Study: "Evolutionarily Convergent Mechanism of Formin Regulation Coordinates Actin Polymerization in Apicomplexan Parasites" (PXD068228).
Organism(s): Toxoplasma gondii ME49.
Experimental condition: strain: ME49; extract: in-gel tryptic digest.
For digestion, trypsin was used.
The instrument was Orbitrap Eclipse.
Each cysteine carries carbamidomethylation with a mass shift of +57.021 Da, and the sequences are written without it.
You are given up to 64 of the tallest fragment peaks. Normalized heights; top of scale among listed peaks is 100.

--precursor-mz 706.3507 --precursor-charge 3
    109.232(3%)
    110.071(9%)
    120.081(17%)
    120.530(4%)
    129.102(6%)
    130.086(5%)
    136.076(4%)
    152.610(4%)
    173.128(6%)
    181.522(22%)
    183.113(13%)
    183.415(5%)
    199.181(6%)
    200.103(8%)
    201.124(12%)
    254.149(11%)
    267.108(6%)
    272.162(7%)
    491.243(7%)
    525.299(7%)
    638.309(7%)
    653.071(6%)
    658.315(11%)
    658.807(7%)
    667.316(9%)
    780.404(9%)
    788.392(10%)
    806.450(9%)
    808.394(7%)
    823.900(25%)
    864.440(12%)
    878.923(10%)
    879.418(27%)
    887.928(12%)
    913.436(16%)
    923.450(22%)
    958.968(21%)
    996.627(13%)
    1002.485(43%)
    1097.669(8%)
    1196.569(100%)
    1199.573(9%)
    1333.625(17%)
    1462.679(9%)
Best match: LSAAQALEHPWFQFMQGR 0.99
Mods: none; Theoretical neutral mass: 2116.0313 Da; Mass error: -0.5 ppm; Intensity explained: 72%; From protein: non-specific serine/threonine protein kinase (CDPK9, A0A125YFH6); Position in protein: 470-487; Protein's organism: Toxoplasma gondii; Precursor neutral mass: 2116.030 Da; Residues whose order the peaks leave open: A6-L7, P10-W11, F12-Q13, Q16-R18
Matched peaks:
110.071	immonium H
120.081	immonium F
173.128	a2
183.113	b2-H2O
200.103	internal-AQ
201.124	b2
254.149	b3-H2O
267.108	internal-EH
272.162	b3
491.243	y4
638.309	y5
658.807	y10-NH3++
667.316	y10++
823.900	y13++
878.923	y14-H2O++
879.418	b15++
887.928	y14++
913.436	y7
923.450	y15++
958.968	y16++
1002.485	y17++
1196.569	y9
1333.625	y10
1462.679	y11